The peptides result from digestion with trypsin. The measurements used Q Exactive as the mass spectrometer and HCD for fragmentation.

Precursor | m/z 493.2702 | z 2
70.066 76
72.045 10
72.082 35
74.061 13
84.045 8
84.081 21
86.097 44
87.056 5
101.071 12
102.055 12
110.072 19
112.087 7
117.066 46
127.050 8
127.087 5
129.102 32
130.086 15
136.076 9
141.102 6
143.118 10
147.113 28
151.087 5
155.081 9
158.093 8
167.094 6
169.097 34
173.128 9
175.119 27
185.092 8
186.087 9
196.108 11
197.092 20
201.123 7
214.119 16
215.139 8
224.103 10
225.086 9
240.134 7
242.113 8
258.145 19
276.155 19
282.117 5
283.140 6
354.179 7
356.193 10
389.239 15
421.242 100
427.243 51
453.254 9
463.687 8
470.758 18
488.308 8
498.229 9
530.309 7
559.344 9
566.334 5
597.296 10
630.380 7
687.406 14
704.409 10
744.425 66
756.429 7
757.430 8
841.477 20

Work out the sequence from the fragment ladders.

In neutral form, the 2+ precursor at m/z 493.2702 has a mass of 984.526 Da.

Reading from the C-terminal end, the y series starts at water plus a proton (19.018):
y1 147.113: +128.095 = K
y2 276.155: +129.042 = E
y3 389.239: +113.084 = L/I
y4 488.308: +99.069 = V
y5 559.344: +71.036 = A
y6 630.380: +71.036 = A
y7 687.406: +57.026 = G
y8 744.425: +57.019 = G
y9 841.477: +97.052 = P
Going from the last y ion to the whole peptide (MH+): 144.06 = S with the terminal +57.02

Start at 1.007 (a proton) and follow the b series from the N-terminus:
b? 242.113: +241.106 = residues not identified by this step
b? 498.229: +256.116 = possibly Q + Q
b? 597.296: +99.067 = V
Whole peptide (MH+, less water) minus the last b ion: 370.23 = residues not identified by this step

The match is (+57.02)-SPGGAAVIEK (calculated mass 984.524 Da). The steps do not tell L from I, so the letters chosen there are not shown by the ladders.

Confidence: very likely
Ion assignments:
ion	m/z
y(1)	147.11
y(2)	276.16
y(3)	389.24
y(4)	488.31
y(5)	559.34
y(6)	630.38
y(7)	687.41
y(8)	744.43
y(9)	841.48
y(9)++	421.24
b(2)	242.11
b(6)	498.23
b(7)	597.30
y(1)-H2O	129.10
y(1)-NH3	130.09
y(2)-H2O	258.15
b(2)-H2O	224.10
a(1)	117.07
a(2)	214.12
int PG-CO	127.09
int PG	155.08
int GGA	186.09
int PGGA	283.14
int PGGAA	354.18
immonium P	70.07
immonium V	72.08
immonium E-H2O	84.05
immonium K-NH3	84.08
immonium L/I	86.10
immonium E	102.06